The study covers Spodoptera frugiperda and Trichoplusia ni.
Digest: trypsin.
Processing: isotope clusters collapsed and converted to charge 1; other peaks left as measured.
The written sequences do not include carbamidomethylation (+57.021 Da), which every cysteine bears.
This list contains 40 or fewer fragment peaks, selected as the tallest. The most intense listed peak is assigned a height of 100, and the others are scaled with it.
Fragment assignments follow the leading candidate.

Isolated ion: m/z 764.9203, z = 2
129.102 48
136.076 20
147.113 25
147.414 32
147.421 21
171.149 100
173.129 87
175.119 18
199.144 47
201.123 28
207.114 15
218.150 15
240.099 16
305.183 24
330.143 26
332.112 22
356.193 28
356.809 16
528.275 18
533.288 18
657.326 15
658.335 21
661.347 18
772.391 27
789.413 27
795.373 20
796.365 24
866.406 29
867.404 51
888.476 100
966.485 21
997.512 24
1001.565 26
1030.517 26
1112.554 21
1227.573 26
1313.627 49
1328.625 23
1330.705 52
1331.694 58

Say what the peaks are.
218.150 is y2 +KA, 305.183 is y3 +S, 533.288 is y5 +LD, 661.347 is y6 +Q, 789.413 is y7 +Q, 888.476 is y8 +V, 1001.565 is y9 +I, 1330.705 is y12 +SNQ, 199.144 is b2 +VV, 528.275 is b5 +SNQ, 201.123 is y2-NH3, 772.391 is y7-NH3, 657.326 is y12-NH3++, 171.149 is a2, 330.143 is int. SNQ, 356.193 is int. NQI

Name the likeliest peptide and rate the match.
VVSNQIVQQLDSKA
Estimated confidence: near certain, 99%

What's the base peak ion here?
m/z 888.476: y8, the last 8 residues (VQQLDSKA), charge 1+.

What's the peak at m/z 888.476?
The m/z 888.476 peak is y8, meaning the last 8 residues (VQQLDSKA), charge 1+.